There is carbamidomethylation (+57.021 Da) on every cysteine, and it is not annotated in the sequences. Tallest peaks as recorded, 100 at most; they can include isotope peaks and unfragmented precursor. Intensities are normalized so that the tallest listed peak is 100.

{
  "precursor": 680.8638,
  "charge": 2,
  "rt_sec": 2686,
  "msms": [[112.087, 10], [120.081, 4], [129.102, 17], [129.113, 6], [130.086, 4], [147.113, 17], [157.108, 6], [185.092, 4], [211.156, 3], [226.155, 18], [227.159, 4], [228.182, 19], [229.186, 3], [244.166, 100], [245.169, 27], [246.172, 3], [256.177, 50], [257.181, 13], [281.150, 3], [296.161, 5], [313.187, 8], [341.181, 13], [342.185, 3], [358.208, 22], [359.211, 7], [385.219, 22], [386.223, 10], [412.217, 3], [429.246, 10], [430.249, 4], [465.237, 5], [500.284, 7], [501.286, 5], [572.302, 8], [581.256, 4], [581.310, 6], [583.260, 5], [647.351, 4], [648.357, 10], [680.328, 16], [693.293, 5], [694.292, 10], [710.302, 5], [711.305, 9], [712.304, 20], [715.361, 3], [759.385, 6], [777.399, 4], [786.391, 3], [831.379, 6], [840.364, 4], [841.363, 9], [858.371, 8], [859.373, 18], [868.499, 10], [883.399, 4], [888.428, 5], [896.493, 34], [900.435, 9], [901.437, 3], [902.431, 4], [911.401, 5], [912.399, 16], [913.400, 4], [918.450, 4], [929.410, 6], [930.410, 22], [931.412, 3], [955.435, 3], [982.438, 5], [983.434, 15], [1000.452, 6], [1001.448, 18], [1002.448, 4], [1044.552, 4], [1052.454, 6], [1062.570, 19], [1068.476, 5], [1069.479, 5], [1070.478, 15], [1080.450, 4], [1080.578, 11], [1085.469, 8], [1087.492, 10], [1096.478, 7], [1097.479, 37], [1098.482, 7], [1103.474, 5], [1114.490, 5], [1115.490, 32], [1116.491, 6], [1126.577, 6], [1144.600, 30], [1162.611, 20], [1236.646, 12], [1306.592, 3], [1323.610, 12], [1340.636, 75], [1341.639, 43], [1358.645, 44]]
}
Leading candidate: no reliable match
Observed mass: 1359.713 Da

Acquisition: Proteins were digested with trypsin. Mass spectrometer: Orbitrap Exploris 480.